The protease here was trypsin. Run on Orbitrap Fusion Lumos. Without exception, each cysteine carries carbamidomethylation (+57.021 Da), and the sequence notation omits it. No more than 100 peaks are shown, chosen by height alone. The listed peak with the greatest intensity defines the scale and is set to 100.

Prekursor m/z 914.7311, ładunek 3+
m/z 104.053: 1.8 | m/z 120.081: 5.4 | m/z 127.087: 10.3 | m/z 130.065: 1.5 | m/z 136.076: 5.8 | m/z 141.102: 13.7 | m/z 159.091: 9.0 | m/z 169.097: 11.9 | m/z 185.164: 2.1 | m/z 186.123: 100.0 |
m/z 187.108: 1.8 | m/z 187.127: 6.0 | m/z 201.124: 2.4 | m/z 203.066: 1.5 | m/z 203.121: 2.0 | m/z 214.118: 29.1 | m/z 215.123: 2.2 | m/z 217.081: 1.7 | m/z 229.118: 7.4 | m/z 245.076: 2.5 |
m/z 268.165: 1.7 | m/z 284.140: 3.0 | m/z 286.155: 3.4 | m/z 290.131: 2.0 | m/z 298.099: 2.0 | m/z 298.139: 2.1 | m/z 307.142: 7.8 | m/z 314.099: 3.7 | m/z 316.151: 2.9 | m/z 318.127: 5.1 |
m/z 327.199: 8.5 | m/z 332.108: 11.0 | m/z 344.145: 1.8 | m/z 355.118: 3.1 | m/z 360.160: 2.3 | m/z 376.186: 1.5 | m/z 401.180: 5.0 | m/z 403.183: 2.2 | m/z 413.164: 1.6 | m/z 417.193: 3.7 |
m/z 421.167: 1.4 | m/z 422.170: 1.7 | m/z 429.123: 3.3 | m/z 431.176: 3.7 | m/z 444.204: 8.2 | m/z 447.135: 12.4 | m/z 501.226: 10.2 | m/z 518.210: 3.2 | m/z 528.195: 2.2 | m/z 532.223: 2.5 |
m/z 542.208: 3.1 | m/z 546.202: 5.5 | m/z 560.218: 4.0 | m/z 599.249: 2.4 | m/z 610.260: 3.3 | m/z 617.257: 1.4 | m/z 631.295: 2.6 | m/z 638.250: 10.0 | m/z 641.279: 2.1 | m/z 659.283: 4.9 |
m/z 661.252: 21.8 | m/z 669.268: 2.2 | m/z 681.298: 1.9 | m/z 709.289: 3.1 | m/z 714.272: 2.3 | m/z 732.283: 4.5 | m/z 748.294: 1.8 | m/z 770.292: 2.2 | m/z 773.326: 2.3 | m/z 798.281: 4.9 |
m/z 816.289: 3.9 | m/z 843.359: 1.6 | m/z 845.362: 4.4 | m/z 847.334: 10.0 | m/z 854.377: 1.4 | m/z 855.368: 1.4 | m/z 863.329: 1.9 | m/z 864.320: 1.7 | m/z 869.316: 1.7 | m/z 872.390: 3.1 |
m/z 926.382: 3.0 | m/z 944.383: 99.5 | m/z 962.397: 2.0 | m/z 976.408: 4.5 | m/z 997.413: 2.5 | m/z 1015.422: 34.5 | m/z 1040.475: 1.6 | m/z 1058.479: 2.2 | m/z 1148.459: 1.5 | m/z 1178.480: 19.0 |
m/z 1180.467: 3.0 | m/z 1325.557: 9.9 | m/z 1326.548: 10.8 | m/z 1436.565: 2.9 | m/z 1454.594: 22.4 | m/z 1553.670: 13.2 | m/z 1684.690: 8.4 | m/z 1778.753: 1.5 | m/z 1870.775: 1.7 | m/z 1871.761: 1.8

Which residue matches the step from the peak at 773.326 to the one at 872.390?
The gap equals 99.064 and corresponds to valine (V), which has a residue mass of 99.068.

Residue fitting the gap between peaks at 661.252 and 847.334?
The distance between the peaks is 186.082, which fits the residue mass of tryptophan (W), 186.079.

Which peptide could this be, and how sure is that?
NVLDSEDVWMVEFYAPWCGHCK, very strong

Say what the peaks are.
307.142 = y2 | 444.204 = y3 | 501.226 = y4 | 661.252 = y5 | 847.334 = y6 | 944.383 = y7 | 1015.422 = y8 | 1178.480 = y9 | 1325.557 = y10 | 1454.594 = y11 | 1553.670 = y12 | 1684.690 = y13 | 1870.775 = y14 | 214.118 = b2 | 327.199 = b3 | 773.326 = b7 | 872.390 = b8 | 1058.479 = b9 | 1436.565 = y11-H2O | 976.408 = y15-H2O 2+ | 641.279 = b6-NH3 | 854.377 = b8-H2O | 855.368 = b8-NH3 | 1040.475 = b9-H2O | 186.123 = a2 | 141.102 = int AP-CO | 169.097 = int AP | 201.124 = int LD-CO | 203.066 = int DS | 217.081 = int SE | 229.118 = int LD | 245.076 = int ED | 284.140 = int PW | 286.155 = int VW | 290.131 = int WM-CO | 298.099 = int HC | 298.139 = int LDS-H2O | 314.099 = int DSE-H2O | 316.151 = int LDS | 318.127 = int WM | 332.108 = int DSE | 344.145 = int EDV | 355.118 = int CGH | 360.160 = int MVE | 376.186 = int VEF | 401.180 = int DVW | 417.193 = int VWM | 431.176 = int SEDV | 447.135 = int DSED | 532.223 = int DVWM | 638.250 = int PWCGH | 798.281 = int PWCGHC | 104.053 = immonium M | 120.081 = immonium F | 136.076 = immonium Y | 159.091 = immonium W | 187.127 = a2 iso1 | 215.123 = b2 iso1